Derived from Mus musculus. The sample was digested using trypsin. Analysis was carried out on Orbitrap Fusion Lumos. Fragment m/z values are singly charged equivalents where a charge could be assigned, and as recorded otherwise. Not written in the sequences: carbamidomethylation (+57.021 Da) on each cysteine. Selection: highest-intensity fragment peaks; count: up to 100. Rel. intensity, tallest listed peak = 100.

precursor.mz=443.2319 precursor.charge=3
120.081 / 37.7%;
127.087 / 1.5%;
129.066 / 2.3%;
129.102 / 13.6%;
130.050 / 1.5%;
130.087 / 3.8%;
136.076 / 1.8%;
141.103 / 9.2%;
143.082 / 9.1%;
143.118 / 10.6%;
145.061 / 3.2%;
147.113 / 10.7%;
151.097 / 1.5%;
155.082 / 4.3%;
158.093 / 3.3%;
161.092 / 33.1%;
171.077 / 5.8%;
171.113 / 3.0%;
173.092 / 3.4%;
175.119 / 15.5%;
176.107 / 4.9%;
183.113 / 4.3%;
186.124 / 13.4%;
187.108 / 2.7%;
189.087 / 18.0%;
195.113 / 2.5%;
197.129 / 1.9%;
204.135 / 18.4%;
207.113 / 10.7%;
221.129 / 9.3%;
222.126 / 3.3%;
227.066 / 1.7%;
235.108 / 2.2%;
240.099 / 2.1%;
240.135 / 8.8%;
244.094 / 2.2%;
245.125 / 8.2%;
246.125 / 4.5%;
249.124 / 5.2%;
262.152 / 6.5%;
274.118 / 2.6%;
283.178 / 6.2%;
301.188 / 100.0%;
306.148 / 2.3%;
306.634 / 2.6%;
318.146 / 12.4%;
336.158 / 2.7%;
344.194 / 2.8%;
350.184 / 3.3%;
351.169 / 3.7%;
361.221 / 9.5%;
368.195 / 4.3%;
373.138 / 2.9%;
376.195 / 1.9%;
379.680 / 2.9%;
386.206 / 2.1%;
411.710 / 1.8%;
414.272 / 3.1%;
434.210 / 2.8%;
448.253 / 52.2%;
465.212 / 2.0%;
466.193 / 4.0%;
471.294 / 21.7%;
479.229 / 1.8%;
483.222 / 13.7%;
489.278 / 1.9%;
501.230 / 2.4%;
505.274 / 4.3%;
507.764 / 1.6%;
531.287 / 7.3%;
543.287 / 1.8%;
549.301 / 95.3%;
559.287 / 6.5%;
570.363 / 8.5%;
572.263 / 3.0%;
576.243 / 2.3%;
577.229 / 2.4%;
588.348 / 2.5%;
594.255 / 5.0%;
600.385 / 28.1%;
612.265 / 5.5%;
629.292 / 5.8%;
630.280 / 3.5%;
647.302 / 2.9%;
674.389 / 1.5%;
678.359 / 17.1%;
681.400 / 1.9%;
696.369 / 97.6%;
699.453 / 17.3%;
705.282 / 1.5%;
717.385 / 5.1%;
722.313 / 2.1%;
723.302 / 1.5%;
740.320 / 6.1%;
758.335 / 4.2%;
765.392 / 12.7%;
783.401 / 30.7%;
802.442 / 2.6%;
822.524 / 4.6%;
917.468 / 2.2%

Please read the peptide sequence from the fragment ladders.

Converting the precursor at m/z 443.2319 (3+) to neutral mass gives 1326.674 Da.

y series read C-terminus first; origin at water plus a proton (19.018):
y1 147.113: +128.095 = K
y2 204.135: +57.022 = G
y3 301.188: +97.053 = P
y4 414.272: +113.084 = L/I
y5 471.294: +57.022 = G
y6 570.363: +99.069 = V
Interval from the last y ion to the full peptide (MH+): 757.32 = a gap, left open

b ions, from the N-terminus, starting at a proton (1.007):
b(n) 386.206: +385.199 = a gap, left open
b(n) 501.230: +115.024 = D
b(n) 630.280: +129.050 = E
b(n) 758.335: +128.055 = Q

These steps get as far as [gap 385.199]DEQVGLPGK, leaving the gaps open. I and L are not distinguished.

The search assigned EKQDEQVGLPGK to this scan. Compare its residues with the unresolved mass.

385.199 Da is EKQ, whose residues add up to 385.196.
Peptide mass: 1326.678 Da (calculated).

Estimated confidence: very high, 99%
Fragment matches: y1-18 (129.10), y1-17 (130.09), y1 (147.11), y3^2 (151.10), y2-18 (186.12), y2-17 (187.11), y2 (204.14), b2-18 (240.14), y3-18 (283.18), y3 (301.19), b5-18^2 (306.63), b3-18 (368.20), internal-QDE (373.14), b3 (386.21), y4 (414.27), y5 (471.29), b4-18 (483.22), b4 (501.23), y6 (570.36), b5-18 (612.27), b5 (630.28), y7-17 (681.40), b6-18 (740.32), b6 (758.34)